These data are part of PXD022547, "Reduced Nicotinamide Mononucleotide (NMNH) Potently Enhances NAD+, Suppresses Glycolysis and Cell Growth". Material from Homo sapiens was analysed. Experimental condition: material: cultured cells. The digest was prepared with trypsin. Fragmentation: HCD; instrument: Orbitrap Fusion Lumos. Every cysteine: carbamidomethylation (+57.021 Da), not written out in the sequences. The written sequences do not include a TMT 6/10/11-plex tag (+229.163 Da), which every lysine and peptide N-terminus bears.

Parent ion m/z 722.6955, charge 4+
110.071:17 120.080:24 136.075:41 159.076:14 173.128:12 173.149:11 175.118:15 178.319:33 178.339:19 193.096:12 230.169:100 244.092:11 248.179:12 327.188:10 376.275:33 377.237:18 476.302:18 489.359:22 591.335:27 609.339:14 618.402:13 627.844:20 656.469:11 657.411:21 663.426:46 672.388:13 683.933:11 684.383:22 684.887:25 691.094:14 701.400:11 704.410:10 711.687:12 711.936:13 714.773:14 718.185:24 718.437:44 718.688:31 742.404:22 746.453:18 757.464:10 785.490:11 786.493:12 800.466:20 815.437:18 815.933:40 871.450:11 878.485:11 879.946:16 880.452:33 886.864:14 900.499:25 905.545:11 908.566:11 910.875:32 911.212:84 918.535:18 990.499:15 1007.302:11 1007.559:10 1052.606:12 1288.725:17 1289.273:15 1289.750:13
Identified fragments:
y1 376.275
y2 489.359
y3 618.402
y4 746.453
y6 918.535
y11(3+) 663.426
b4 672.388
b6 900.499
b11(3+) 657.411
b12(3+) 691.094
b13(3+) 714.773
b14(3+) 757.464
b15(3+) 800.466
precursor-H2O(4+) 718.185
precursor-NH3(4+) 718.437
cleaved tag 230.169
precursor-NH3(4+) M+1 718.688
Shortlist:
1. NTLNIDKLKIETAQELK 99%
Modified residues: only the fixed ones | Molecular formula: C118[13C]16H231N27[15N]4O37 | Calculated monoisotopic mass: 2886.7565 Da | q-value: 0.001 | Source protein: Nucleoporin p58/p45 (NUP58, Q9BVL2) | Position in protein: 304-320 | Species: Homo sapiens | Stretches of unproven order: N1-N4, I5-D6, K7-E11